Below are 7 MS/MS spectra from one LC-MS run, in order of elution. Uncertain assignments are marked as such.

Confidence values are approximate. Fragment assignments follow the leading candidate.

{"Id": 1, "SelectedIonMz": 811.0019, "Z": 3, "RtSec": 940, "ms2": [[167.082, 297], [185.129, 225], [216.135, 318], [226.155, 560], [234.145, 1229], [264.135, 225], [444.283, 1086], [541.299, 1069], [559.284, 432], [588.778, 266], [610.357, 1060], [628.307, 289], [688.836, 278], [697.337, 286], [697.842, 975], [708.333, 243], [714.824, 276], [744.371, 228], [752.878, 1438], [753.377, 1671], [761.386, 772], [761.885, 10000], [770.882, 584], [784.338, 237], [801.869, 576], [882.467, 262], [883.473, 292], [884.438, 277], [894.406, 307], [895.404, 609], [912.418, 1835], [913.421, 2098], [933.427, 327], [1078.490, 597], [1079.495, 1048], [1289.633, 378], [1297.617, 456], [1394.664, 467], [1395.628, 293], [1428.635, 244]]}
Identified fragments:
- 234.15: y2 +SK
- 933.43: y8
- 185.13: b2 +LA
- 216.14: y2-H2O
- 1428.64: y14-H3PO4
- 714.82: y14-H3PO4++
Putative peptide: LAAGAES(+79.97)PQPASGNS(+79.97)PSEDDRSK
Est. probability: 50%
Runners-up: LAAGAES(+79.97)PQPAS(+79.97)GNSPSEDDRSK (10%)
These differ only in where the modification sits.
Precursor neutral mass: 2429.984 Da

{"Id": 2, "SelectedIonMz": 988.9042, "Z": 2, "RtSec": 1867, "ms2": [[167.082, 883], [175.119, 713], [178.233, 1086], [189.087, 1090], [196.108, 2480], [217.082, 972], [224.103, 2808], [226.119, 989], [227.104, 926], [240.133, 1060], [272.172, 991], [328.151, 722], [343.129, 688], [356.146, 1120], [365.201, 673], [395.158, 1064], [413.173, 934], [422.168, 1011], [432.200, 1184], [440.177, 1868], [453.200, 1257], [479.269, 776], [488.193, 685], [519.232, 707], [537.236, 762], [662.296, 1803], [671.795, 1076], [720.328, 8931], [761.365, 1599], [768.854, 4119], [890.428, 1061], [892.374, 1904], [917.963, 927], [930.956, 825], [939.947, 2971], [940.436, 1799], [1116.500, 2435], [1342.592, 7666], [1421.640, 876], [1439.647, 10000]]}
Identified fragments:
- 175.12: y1 +R
- 272.17: y2 +P
- 432.20: y3 +C(+57.02)
- 662.30: y5 +TE
- 761.37: y6 +V
- 1116.50: y9 +EPE
- 1342.59: y11 +PE
- 671.80: y11++
- 1439.65: y12 +P
- 720.33: y12++
- 768.85: y13++ +P
- 217.08: b2 +SE
- 1421.64: y12-H2O
- 343.13: b4-H3PO4
- 440.18: b5-H3PO4
- 537.24: b6-H3PO4
- 892.37: b9-H3PO4
- 189.09: a2
- 227.10: int(PE)
- 356.15: int(PEE)
- 453.20: int(PPEE)
Putative peptide: SEGS(+79.97)PPPEEPEVTEC(+57.02)PR
Est. probability: 95%
PTMs: phosphorylation on S4 and carbamidomethylation on C15
Calculated monoisotopic mass: 1975.7871 Da
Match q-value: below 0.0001
Species: Mus musculus
Precursor neutral mass: 1975.794 Da
Order not fixed by the main ion series: S1-E2, G3-S4, P7-E8, E9-E11, T13-E14

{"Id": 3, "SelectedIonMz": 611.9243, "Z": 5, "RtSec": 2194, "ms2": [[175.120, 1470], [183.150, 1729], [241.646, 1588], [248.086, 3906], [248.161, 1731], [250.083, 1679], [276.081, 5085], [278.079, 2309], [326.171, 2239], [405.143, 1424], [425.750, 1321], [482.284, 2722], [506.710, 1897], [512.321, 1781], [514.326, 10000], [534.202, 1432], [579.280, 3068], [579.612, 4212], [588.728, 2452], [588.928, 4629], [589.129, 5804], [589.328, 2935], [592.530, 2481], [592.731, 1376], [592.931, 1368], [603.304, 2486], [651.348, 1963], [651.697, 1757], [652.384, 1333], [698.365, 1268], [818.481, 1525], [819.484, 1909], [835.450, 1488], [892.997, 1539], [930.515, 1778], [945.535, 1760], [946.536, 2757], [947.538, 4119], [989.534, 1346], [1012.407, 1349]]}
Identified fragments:
- 175.12: y1 +R
- 482.28: y4 +HAV
- 241.65: y4++
- 425.75: y8++
- 326.17: b6++
- 835.45: b8 +IA
- 945.54: b9-H2O
Putative peptide: RAHSAQIAKPIRPGHY(+79.97)PASSPTAVHAVR
Est. probability: 75%
Runners-up: RAHSAQIAKPIRPGHYPASS(+79.97)PTAVHAVR (10%)
These differ only in where the modification sits.
Precursor neutral mass: 3054.585 Da

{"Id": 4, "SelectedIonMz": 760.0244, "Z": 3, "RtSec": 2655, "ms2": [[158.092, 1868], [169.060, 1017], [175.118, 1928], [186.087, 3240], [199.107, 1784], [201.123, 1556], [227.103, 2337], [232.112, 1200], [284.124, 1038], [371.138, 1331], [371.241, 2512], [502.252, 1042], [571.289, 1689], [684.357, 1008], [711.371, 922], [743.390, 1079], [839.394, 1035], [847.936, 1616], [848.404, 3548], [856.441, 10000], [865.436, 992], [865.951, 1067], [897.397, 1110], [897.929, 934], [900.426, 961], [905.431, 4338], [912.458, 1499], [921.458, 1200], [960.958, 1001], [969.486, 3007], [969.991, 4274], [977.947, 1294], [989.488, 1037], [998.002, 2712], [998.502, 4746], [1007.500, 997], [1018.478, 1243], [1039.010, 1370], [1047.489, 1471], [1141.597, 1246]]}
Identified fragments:
- 175.12: y1 +R
- 371.24: y3 +PV
- 905.43: y16++
- 1018.48: y18++ +PE
- 186.09: b2 +NA
- 1141.60: y11-H3PO4
- 743.39: y14-H3PO4++
- 856.44: y16-H3PO4++
- 969.49: y18-H3PO4++
- 998.00: y19-H3PO4++
- 169.06: b2-NH3
- 158.09: a2
- 199.11: int(PE-CO)
- 227.10: int(PE)
- 284.12: int(GPE)
- 969.99: y18-H3PO4++ 13C
- 998.50: y19-H3PO4++ 13C
Putative peptide: NAGPEPETSRPSPLGSYS(+79.97)PVR
Est. probability: 60%
Runners-up: NAGPEPETSRPSPLGS(+79.97)YSPVR (20%); NAGPEPETSRPS(+79.97)PLGSYSPVR (10%)
These differ only in where the modification sits.
Species: Mus musculus
Precursor neutral mass: 2277.051 Da

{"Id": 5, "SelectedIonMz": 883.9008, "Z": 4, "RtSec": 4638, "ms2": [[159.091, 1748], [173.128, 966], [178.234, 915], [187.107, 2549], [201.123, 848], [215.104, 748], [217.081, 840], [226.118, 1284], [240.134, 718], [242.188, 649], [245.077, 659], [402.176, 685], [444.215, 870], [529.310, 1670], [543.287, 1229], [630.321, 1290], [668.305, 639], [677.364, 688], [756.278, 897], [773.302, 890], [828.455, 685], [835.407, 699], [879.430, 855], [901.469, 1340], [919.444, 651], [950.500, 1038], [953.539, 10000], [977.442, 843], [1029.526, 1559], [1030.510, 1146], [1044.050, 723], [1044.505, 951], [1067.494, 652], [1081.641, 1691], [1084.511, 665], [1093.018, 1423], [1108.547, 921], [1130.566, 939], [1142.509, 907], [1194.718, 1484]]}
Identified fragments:
- 529.31: y4
- 901.47: y8
- 1029.53: y10 +GA
- 1130.57: y11 +T
- 402.18: b4
- 879.43: y18-H3PO4++
- 1044.51: y21-H3PO4++
- 1093.02: y22-H3PO4++
- 159.09: imm(W)
Putative peptide: SGAWFFGSGPQQPSQDGTLS(+79.97)DTATGAGSEVPREK
Est. probability: 25%
Runners-up: SGAWFFGSGPQQPSQDGT(+79.97)LSDTATGAGSEVPREK (15%); SGAWFFGSGPQQPSQDGTLSDT(+79.97)ATGAGSEVPREK (10%)
These differ only in where the modification sits.
Precursor neutral mass: 3531.574 Da

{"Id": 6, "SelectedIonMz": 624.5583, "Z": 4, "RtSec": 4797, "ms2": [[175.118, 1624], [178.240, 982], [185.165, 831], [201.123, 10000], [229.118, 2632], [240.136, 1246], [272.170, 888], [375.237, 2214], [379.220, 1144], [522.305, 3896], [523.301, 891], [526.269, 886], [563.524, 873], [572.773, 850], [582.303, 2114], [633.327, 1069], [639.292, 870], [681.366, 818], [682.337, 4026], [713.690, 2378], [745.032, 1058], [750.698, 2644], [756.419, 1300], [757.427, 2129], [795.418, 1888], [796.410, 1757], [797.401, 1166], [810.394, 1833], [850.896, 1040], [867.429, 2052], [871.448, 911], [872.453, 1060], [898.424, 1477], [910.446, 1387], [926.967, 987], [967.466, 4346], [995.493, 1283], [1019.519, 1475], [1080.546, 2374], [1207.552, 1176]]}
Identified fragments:
- 175.12: y1 +R
- 375.24: y3 +SL
- 522.31: y4 +F
- 682.34: y5 +C(+57.02)
- 795.42: y6 +I
- 910.45: y7 +D
- 967.47: y8 +G
- 1080.55: y9 +L
- 713.69: y18+++
- 229.12: b2 +DL
- 850.90: b15++
- 898.42: b16-H2O++
- 201.12: a2
Putative peptide: DLQSAEKEEQEKLGDIC(+57.02)FSLR
Est. probability: 99%
PTMs: carbamidomethylation on C17
Calculated monoisotopic mass: 2494.2010 Da
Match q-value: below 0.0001
Species: Mus musculus
Precursor neutral mass: 2494.204 Da
Order not fixed by the main ion series: D1-L2, S4-K12, S19-L20

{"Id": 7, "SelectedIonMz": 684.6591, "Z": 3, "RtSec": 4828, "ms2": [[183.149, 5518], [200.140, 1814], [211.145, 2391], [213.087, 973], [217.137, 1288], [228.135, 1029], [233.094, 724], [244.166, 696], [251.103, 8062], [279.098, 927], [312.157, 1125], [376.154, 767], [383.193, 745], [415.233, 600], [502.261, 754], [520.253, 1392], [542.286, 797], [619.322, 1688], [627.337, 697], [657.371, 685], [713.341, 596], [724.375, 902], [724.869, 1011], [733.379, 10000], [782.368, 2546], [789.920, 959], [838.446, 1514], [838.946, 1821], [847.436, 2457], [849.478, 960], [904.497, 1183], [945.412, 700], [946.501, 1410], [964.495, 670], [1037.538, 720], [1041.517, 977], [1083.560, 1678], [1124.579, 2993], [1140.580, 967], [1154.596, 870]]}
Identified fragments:
- 945.41: y8
- 782.37: y14++
- 279.10: b2 +DY
- 376.15: b3 +P
- 415.23: y4-H3PO4
- 502.26: y5-H3PO4
- 847.44: y8-H3PO4
- 946.50: y9-H3PO4
- 1083.56: y10-H3PO4
- 542.29: y10-H3PO4++
- 1154.60: y11-H3PO4
- 627.34: y12-H3PO4++
- 733.38: y14-H3PO4++
- 789.92: y15-H3PO4++
- 838.45: y16-H3PO4++
- 251.10: a2
- 183.15: int(PL-CO)
- 211.15: int(PL)
- 213.09: int(PD)
- 233.09: int(TM)
- 312.16: int(PDV)
- 383.19: int(PDVA)
- 520.25: int(PDVAH)
- 619.32: int(PDVAHV)
- 838.95: y16-H3PO4++ 13C
Putative peptide: DYPLPDVAHVTMLSAS(+79.97)QK
Est. probability: 75%
Runners-up: DYPLPDVAHVTMLS(+79.97)ASQK (20%)
These differ only in where the modification sits.
Species: Mus musculus
Precursor neutral mass: 2050.955 Da

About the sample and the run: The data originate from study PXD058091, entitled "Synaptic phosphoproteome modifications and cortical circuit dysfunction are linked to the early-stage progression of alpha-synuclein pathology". Biological source: Mus musculus. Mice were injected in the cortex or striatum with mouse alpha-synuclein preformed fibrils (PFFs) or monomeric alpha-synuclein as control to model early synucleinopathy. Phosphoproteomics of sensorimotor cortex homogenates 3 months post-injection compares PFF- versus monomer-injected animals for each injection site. The sample: strain: C57; material: sensorimotor cortex homogenate; treatment: monomeric alpha-synuclein (control); time: 3 months post-injection; extract: phosphopeptide enrichment (PolyMAC). Proteins were cut into peptides with trypsin. The mass spectrometer used was Orbitrap Fusion Lumos, with HCD as the fragmentation method.